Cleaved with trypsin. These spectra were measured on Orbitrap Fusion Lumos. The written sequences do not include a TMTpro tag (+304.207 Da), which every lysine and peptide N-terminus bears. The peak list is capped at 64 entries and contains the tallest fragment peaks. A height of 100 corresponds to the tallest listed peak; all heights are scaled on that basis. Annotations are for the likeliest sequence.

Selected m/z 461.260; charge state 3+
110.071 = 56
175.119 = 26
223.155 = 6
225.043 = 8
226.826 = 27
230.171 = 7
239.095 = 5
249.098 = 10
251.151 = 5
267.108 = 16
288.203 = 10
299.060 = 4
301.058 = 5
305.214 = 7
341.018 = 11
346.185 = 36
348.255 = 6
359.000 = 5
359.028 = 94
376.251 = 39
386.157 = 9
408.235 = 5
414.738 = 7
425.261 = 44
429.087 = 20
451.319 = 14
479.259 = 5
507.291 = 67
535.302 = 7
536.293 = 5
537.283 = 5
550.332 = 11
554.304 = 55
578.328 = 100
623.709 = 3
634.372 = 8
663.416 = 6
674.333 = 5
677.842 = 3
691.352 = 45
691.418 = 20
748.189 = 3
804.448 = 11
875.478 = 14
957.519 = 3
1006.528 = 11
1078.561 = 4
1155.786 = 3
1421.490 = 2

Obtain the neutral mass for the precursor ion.
First m/z − 1.00728, then × 3: 1380.758 Da.

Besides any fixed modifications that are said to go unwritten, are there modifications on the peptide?
The answer is no.

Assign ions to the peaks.
mz,ion
175.12,y1 +R
288.20,y2 +I
425.26,y3 +H
554.30,y4 +E
346.19,y5^2 +H
804.45,y6 +I
875.48,y7 +A
1006.53,y8 +M
376.25,b1 +A
507.29,b2 +M
578.33,b3 +A
691.42,b4 +I
414.74,b5^2 +H
957.52,b6 +E
479.26,b6^2
408.24,y3-NH3
536.29,y4-H2O
537.28,y4-NH3
674.33,y5-NH3
348.26,a1
550.33,a3
663.42,a4
223.16,internal IH-CO
249.10,internal HE-H2O
251.15,internal IH
267.11,internal HE
110.07,immonium H
305.21,cleaved tag

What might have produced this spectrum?
  AMAIHEHIR (confidence 99%)

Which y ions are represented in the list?
y1, y2, y3, y4, y5, y6, y7 and y8.